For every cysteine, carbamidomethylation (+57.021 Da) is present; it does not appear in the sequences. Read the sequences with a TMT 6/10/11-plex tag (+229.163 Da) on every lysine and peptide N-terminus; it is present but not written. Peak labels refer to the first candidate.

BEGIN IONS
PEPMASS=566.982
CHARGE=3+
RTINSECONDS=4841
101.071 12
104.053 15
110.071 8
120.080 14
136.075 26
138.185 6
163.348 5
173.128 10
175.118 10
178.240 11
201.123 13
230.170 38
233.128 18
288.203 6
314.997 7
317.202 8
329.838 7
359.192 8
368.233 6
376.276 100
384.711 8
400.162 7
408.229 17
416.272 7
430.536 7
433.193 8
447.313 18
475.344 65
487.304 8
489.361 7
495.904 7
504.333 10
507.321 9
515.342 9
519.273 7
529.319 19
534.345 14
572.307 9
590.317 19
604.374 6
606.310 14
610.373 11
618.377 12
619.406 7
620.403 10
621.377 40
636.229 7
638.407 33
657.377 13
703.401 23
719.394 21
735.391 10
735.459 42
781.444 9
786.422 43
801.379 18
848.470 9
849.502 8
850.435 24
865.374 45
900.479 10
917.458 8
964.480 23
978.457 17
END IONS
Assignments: {"y(1)": 376.276, "y(2)": 475.344, "y(4)": 735.459, "y(3)-NH3": 621.377, "whole tag": 230.170, "y(3)": 638.407, "Y immonium": 136.075, "b(6)": 850.435, "b(7)": 964.480, "b(5)": 719.394, "M immonium": 104.053, "b(4)": 606.310, "SI internal": 201.123, "b(7)-CH4SO": 900.479, "SI-CO internal": 173.128, "y(5)": 849.502, "y(4)^2": 368.233}
Rank 1: M[Oxidation]AASIMNPYVK (leaning) / MAASIM[Oxidation]NPYVK (doubtful)
Organism: Felis catus
Precursor neutral mass: 1697.924 Da

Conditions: The sample derives from Felis catus. Sample details: material: kidney medulla. Proteolysis was carried out with trypsin. Mass spectrometer used: Orbitrap Fusion Lumos.